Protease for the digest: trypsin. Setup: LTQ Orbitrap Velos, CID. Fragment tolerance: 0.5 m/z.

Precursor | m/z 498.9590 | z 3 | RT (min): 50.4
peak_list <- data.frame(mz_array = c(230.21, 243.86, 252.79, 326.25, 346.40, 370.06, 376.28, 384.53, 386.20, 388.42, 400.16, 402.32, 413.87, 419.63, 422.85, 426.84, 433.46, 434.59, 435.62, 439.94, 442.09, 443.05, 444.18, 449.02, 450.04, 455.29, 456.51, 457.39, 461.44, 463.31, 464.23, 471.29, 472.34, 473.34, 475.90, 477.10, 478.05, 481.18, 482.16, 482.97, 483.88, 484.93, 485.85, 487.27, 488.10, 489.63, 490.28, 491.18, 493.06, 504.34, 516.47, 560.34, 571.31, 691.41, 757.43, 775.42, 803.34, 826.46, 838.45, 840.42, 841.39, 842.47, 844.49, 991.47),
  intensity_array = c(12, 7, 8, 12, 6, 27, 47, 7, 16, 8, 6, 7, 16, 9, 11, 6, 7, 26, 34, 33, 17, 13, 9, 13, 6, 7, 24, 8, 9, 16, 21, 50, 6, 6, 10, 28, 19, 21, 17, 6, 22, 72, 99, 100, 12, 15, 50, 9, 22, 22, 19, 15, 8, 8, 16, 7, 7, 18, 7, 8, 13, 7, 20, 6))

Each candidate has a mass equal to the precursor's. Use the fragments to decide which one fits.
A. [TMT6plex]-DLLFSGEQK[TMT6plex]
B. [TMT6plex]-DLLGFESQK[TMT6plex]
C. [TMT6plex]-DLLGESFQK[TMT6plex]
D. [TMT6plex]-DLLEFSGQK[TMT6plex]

(C)
Matched b and y ions stand at 5 for A, 7 for B, 10 for C and 5 for D.

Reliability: 99%
Peak assignments: 376.28 y1 | 504.34 y2 | 252.79 y2++ | 326.25 y3++ | 370.06 y4++ | 434.59 y5++ | 571.31 b3 | 757.43 b5 | 844.49 b6 | 422.85 b6++ | 991.47 b7 | 560.34 b8++ | 826.46 b6-H2O | 413.87 b6-H2O++ | 487.27 b7-H2O++ or y2-NH3 | 493.06 parent-H2O+++